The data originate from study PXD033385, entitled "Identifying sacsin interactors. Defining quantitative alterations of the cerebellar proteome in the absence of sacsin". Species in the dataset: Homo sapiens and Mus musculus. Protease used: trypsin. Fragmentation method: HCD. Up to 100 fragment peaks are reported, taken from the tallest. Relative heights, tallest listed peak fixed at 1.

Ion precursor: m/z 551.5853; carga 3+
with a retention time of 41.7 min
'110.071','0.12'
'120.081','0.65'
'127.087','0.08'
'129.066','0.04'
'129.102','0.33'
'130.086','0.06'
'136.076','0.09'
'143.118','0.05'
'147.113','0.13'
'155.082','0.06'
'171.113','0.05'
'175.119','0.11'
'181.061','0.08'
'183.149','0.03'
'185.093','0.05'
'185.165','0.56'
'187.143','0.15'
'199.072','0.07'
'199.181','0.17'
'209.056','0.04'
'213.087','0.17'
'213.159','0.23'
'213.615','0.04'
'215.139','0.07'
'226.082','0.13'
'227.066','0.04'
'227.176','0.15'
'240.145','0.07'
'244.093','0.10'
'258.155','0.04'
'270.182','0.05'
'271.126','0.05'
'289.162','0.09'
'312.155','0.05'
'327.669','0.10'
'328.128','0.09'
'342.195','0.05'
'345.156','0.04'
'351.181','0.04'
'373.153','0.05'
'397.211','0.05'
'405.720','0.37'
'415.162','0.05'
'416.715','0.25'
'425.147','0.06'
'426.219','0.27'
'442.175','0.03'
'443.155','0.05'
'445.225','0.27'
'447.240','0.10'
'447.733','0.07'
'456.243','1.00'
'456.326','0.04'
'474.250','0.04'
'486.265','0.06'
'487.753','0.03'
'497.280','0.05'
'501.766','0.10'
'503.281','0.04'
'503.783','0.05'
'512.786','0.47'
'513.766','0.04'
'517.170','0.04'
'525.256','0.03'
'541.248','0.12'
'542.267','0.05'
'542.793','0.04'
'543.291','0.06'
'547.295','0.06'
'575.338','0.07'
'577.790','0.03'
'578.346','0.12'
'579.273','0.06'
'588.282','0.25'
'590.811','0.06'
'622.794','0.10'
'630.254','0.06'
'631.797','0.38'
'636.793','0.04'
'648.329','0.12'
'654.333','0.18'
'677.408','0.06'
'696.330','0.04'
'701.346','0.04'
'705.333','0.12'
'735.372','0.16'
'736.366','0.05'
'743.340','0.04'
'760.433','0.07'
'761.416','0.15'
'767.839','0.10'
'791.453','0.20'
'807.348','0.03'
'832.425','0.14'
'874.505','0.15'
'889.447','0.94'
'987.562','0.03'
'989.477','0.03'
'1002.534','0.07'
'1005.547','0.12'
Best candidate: ENFSC[+47.9847]LTRLDHNR - probable
PTMs: trioxidation on C5
Monoisotopic mass: 1651.7373 Da
Error: -1.9 ppm
Explained intensity: 44%
Bonds covered: 11 of 12
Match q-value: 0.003
Marked peaks:
ion	m/z
immonium H	110.071
immonium F	120.081
y1	175.119
int. LT-CO	187.143
y3^2	213.615
int. LT	215.139
b2-H2O	226.082
b2-NH3	227.066
int. TR-H2O	240.145
b2	244.093
int. TR	258.155
y4^2	271.126
y2	289.162
y5^2	327.669
b3-H2O	373.153
y6-NH3^2	397.211
y6^2	405.720
y3	426.219
y7-H2O^2	447.240
y7-NH3^2	447.733
y7^2	456.243
int. TRLD	486.265
y8-H2O^2	503.783
y8^2	512.786
y4	541.248
y9-H2O^2	579.273
y9^2	588.282
y10-H2O^2	622.794
y10^2	631.797
y5	654.333
y11-H2O^2	696.330
y11^2	705.333